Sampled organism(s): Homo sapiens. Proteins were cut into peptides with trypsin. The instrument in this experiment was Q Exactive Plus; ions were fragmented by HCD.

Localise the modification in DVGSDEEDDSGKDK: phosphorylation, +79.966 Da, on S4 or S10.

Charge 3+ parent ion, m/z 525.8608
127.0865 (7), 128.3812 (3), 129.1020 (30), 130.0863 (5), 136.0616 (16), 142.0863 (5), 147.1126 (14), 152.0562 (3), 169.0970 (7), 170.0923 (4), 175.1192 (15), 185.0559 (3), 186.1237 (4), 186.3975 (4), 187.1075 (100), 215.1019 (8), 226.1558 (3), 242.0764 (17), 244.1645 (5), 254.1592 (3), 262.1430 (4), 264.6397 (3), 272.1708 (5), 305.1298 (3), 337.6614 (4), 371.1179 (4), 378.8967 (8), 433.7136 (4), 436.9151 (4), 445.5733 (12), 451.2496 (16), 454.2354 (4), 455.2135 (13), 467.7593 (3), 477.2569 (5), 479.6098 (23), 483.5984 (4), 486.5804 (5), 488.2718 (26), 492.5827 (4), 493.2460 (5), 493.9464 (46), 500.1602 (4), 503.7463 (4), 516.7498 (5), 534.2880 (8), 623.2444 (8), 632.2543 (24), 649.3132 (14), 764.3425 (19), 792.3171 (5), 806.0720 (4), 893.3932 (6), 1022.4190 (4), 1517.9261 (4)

The modification is located at S4, i.e. DVGS(ph)DEEDDSGKDK. Supporting ion data: y5 at 534.2880, y6 at 649.3132 and y7 at 764.3425. Fit: S4, not S10.

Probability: 99%
Ion assignments: y1-H2O = 129.1020 | y1-NH3 = 130.0863 | y1 = 147.1126 | a2 = 187.1075 | b2 = 215.1019 | y2 = 262.1430 | y5 = 534.2880 | y12-H3PO4++ = 632.2543 | y6 = 649.3132 | y7 = 764.3425 | y8 = 893.3932 | y9 = 1022.4190